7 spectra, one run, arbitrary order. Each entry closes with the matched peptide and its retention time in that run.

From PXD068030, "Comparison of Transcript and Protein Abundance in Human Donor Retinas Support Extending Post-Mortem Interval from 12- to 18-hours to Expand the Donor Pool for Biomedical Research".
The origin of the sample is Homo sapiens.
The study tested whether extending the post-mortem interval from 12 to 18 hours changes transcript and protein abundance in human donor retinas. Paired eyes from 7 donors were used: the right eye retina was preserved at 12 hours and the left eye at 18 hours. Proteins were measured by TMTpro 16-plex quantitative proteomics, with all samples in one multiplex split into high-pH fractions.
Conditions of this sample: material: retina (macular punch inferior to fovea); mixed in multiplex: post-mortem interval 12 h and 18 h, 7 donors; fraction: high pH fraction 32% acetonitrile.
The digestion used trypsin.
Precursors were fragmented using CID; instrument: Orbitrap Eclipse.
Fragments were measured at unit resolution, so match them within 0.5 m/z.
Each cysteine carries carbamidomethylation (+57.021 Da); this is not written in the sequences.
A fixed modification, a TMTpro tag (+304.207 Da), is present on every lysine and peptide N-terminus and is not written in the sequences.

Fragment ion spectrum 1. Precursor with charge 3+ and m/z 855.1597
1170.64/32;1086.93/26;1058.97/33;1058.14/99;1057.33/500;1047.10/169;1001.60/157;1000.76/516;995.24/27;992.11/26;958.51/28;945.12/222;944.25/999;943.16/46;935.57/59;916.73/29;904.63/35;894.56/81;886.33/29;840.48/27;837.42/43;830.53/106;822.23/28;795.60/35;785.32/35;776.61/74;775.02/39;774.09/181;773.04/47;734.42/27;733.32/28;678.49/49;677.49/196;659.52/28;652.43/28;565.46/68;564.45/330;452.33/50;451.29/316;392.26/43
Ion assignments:
y1 +K: 451.29
y2 +I: 564.45
y3 +L: 677.49
y4 +V: 776.61
y5 +Q: 904.63
b1 +S: 392.26
b4 +PED: 733.32
b6 +PQ: 958.51
b8 +VL: 1170.64
b11++ +DNF: 774.09
b13++ +LQ: 894.56
b14++ +V: 944.25
b15++ +L: 1000.76
b16++ +I: 1057.33
y3-H2O: 659.52
b5 or b12++: 830.53
y1 M+1: 452.33
y2 M+1: 565.46
y3 M+1: 678.49
Call: SPEDPQVLDNFLQVLIK (99%)
Retention time: 111.5 min

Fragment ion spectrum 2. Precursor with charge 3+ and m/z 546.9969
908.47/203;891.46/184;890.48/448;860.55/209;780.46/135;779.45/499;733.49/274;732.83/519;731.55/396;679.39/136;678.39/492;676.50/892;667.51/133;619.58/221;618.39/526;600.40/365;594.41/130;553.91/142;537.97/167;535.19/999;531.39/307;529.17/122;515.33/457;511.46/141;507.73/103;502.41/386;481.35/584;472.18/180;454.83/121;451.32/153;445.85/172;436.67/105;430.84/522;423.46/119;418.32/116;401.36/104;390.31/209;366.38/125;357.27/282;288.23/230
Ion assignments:
y2 +LR: 288.23
y3 +L: 401.36
y4 +N: 515.33
y5 +Y: 678.39
y6 +T: 779.45
y7 +E: 908.47
y7++: 454.83
y8++ +L: 511.46
b1 +I: 418.32
b2 +I: 531.39
b3 +S: 618.39
b4 +L: 731.55
b5 +E: 860.55
b5++: 430.84
b6++ +T: 481.35
b9++ +YNL: 676.50
b10++ +L: 732.83
y7-H2O++: 445.85
b3-H2O: 600.40
b7-H2O++: 553.91
b9-H2O++: 667.51
a1 or y6++: 390.31
b3 M+1: 619.58
y5 M+1: 679.39
y6 M+1: 780.46
Call: IISLETYNLLR (99%)
Retention time: 86.4 min

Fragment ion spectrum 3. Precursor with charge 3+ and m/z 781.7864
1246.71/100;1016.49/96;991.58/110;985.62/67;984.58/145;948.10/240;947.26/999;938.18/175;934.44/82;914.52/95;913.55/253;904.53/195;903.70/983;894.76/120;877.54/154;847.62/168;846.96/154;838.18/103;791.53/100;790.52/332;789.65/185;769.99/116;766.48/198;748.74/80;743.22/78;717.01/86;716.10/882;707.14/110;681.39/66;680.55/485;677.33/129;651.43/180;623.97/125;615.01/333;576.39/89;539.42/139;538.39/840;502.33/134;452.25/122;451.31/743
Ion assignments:
y1 +K: 451.31
y2 +S: 538.39
y3 +L: 651.43
y4 +D: 766.48
y5 +F: 913.55
y6 +A: 984.58
b3 +ASL: 576.39
b5 +TL: 790.52
b6 +S: 877.54
b7 +G: 934.44
b8 +G: 991.58
b11 +PSA: 1246.71
b11++: 623.97
b12++ +L: 680.55
b13++ +A: 716.10
b14++ +F: 789.65
b15++ +D: 846.96
b16++ +L: 903.70
b17++ +S: 947.26
b11-H2O++: 615.01
b13-H2O++: 707.14
b15-H2O++: 838.18
b17-H2O++: 938.18
b4 or y10++: 677.33
y1 M+1: 452.25
y2 M+1: 539.42
b5 M+1: 791.53
y5 M+1: 914.52
y6 M+1: 985.62
Call: ASLTLSGGPSALAFDLSK (99%)
Retention time: 86.4 min

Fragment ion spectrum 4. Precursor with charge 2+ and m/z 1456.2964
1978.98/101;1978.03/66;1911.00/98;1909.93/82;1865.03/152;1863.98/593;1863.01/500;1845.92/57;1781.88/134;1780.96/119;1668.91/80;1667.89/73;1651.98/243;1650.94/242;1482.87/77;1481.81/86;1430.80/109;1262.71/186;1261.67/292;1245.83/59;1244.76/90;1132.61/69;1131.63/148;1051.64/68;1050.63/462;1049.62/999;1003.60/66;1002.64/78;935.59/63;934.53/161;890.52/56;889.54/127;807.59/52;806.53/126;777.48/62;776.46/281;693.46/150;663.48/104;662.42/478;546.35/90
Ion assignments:
y3 +PNK: 662.42
y4 +N: 776.46
y5 +L: 889.54
y6 +I: 1002.64
y7 +E: 1131.63
y8 +I: 1244.76
y9 +W: 1430.80
y11 +GY: 1650.94
y13 +PD: 1863.01
y14 +D: 1978.03
b3 +GLA: 546.35
b4 +F: 693.46
b5 +I: 806.53
b6 +Q: 934.53
b7 +D: 1049.62
b9 +PD: 1261.67
b11 +GY: 1481.81
b12 +W: 1667.89
b13 +I: 1780.96
b14 +E: 1909.93
y13-NH3: 1845.92
y3 M+1: 663.48
y4 M+1: 777.48
b5 M+1: 807.59
y5 M+1: 890.52
b6 M+1: 935.59
b7 M+1: 1050.63
y7 M+1: 1132.61
y8 M+1: 1245.83
b9 M+1: 1262.71
b11 M+1: 1482.87
y11 M+1: 1651.98
b12 M+1: 1668.91
b13 M+1: 1781.88
y13 M+1: 1863.98
b14 M+1: 1911.00
Call: GLAFIQDPDGYWIEILNPNK (99%)
Retention time: 108.4 min

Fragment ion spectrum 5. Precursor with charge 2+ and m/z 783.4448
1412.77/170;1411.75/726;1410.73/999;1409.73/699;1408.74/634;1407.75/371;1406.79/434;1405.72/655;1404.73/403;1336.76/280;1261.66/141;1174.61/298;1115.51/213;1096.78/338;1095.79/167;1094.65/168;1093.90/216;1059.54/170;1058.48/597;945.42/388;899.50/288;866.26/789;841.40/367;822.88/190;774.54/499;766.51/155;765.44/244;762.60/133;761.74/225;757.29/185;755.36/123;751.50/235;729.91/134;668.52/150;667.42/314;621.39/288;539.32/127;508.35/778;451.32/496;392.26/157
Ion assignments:
y1 +K: 451.32
y2 +G: 508.35
y3 +L: 621.39
y5 +DY: 899.50
y7 +FQ: 1174.61
b1 +S: 392.26
b2 +F: 539.32
b3 +Q: 667.42
b5 +DY: 945.42
b6 +L: 1058.48
b7 +G: 1115.51
b4-NH3: 765.44
p-H2O++: 774.54
b3 M+1: 668.52
b4-NH3 M+1: 766.51
b6 M+1: 1059.54
Call: SFQDYLGK (99%)
Retention time: 63.2 min

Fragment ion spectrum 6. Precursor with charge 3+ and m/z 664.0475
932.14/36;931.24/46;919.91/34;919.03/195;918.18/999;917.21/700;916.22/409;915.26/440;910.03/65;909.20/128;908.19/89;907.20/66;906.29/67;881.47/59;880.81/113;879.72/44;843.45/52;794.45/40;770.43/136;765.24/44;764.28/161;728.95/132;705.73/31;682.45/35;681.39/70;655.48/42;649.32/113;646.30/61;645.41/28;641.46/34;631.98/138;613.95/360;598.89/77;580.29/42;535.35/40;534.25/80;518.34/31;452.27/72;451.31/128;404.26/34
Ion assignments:
y1 +K: 451.31
y2 +E: 580.29
y3 +T: 681.39
y4 +L: 794.45
y5++ +K: 613.95
y7++ +DD: 728.95
b2 +ND: 534.25
b3 +D: 649.32
b4 +D: 764.28
b5++ +K: 598.89
b6++ +L: 655.48
b8++ +TE: 770.43
y3 M+1: 682.45
b4 M+1: 765.24
Call: NDDDKLTEK (99%)
Retention time: 39.6 min

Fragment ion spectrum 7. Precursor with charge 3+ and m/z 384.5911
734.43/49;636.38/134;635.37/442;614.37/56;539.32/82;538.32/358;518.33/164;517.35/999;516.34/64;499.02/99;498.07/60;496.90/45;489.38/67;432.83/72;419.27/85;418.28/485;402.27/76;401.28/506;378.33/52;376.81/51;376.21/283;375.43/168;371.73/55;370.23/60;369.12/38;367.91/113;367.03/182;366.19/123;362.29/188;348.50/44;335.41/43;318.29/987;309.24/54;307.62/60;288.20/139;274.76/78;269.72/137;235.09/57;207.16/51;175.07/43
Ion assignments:
y1 +R: 175.07
y2 +L: 288.20
y3 +L: 401.28
y4 +H: 538.32
y4++: 269.72
y5 +P: 635.37
y5++: 318.29
y6 +V: 734.43
b1 +I: 418.28
b2 +V: 517.35
b3 +P: 614.37
b4++ +H: 376.21
b5++ +L: 432.83
y3 M+1: 402.27
b1 M+1: 419.27
b2 M+1: 518.33
y4 M+1: 539.32
y5 M+1: 636.38
Call: IVPHLLR (99%)
Retention time: 53.8 min